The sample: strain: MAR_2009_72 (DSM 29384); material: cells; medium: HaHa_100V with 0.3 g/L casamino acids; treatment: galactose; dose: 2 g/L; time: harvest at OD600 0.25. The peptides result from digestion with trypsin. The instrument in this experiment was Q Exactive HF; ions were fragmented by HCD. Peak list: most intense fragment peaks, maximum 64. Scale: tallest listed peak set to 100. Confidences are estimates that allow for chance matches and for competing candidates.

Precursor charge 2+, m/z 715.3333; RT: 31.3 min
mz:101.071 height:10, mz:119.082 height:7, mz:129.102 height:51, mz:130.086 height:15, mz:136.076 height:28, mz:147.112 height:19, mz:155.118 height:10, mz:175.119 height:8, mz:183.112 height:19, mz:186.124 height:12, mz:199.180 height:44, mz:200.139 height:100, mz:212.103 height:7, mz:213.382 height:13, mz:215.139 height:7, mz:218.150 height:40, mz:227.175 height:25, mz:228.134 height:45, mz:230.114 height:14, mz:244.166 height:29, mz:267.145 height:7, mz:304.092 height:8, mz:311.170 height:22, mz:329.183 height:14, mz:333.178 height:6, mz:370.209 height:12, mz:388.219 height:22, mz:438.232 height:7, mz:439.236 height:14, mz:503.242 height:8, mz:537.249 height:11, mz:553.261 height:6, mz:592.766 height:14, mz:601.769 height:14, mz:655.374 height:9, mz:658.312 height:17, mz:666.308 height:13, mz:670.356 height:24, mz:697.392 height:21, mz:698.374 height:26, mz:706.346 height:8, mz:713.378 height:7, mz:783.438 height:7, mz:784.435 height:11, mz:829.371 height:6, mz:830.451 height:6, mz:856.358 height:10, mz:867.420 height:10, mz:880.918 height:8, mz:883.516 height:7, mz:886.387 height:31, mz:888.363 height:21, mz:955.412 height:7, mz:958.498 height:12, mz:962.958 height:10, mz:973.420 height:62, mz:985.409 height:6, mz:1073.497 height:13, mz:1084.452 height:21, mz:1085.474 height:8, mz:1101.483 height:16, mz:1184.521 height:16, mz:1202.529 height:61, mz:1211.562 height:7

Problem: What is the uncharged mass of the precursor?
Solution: From (m/z − 1.00728) × 2 we get 1428.652 Da.

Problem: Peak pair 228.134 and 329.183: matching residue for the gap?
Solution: The separation is 101.049, consistent with threonine (T) at residue mass 101.048.

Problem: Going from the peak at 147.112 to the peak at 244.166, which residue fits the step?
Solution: The observed gap, 97.054, agrees with the residue mass of proline (P), 97.053.

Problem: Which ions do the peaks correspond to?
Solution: {"147.11": "y1 +K", "244.17": "y2 +P", "388.22": "y4 +GS", "503.24": "y5 +D", "666.31": "y6 +Y", "829.37": "y7 +Y", "886.39": "y8 +G", "973.42": "y9 +S", "1101.48": "y10 +Q", "1202.53": "y11 +T", "601.77": "y11 2+", "658.31": "y12 2+ +L", "228.13": "b2 +NL", "329.18": "b3 +T", "129.10": "y1-H2O", "130.09": "y1-NH3", "370.21": "y4-H2O", "955.41": "y9-H2O", "1084.45": "y10-NH3", "1184.52": "y11-H2O", "592.77": "y11-H2O 2+", "311.17": "b3-H2O", "200.14": "a2", "212.10": "int(TQ-H2O)", "215.14": "int(LT)", "230.11": "int(TQ)", "101.07": "Imm-Q", "136.08": "Imm-Y"}

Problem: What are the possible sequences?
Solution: NLTQSGYYDGSPK
Confidence: almost certain, 99%
Next best: n/a
Looks chimeric with: ILEGKGDYGYDAK [z=2] - y2 218.15, b2 227.18, y3 333.18, y5 553.26, b7 713.38, b11 1211.56